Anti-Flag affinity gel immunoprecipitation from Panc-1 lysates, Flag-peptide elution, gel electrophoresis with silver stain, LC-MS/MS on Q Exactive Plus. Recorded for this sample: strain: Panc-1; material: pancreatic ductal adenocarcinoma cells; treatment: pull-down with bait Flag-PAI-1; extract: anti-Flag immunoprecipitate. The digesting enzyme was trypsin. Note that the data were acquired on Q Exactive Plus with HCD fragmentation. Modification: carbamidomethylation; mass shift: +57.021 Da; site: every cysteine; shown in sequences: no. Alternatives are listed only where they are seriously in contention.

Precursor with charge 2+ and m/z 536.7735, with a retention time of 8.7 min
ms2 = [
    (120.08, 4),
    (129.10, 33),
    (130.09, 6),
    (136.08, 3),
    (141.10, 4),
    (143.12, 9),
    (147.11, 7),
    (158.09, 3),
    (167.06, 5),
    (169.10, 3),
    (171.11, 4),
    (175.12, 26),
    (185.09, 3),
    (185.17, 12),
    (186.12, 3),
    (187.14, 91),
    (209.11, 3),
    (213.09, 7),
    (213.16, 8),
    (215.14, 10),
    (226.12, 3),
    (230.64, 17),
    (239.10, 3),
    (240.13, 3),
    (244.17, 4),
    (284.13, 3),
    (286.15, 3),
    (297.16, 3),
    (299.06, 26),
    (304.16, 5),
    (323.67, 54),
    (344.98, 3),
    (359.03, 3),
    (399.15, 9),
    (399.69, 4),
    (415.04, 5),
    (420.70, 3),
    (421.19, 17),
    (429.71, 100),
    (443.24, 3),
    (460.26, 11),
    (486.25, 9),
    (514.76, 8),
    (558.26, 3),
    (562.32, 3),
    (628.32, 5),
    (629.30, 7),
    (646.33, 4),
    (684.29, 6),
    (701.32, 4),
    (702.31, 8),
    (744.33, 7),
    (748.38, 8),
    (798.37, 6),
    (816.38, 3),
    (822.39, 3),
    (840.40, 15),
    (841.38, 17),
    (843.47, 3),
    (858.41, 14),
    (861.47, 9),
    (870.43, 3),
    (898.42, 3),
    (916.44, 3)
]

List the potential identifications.
TLPDADRER (confidence 0.99)

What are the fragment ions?
429.71 [y7++], 187.14 [a2], 323.67 [y5++], 175.12 [y1], 421.19 [y7-NH3++], 841.38 [y7-NH3], 840.40 [y7-H2O], 858.41 [y7], 460.26 [y3], 215.14 [b2], 486.25 [y8++], 399.15 [internal-PDAD], 744.33 [y6-NH3], 629.30 [y5-NH3], 213.09 [internal-PD], 684.29 [internal-PDADRE], 304.16 [y2], 628.32 [y5-H2O], 646.33 [y5], 420.70 [y7-H2O++], 443.24 [y3-NH3], 286.15 [y2-H2O], 284.13 [internal-PDA], 185.09 [internal-PD-CO], 870.43 [a8], 158.09 [y1-NH3], 898.42 [b8], 558.26 [y4-NH3]

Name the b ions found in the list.
b2 and b8.

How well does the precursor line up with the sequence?
m/z (calc) = 536.7727; error = +1.5 ppm.

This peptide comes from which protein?
Alpha-actinin-4 (ACTN4, O43707), residues 576 to 584.

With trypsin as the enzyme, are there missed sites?
The sequence shows 1: after R7.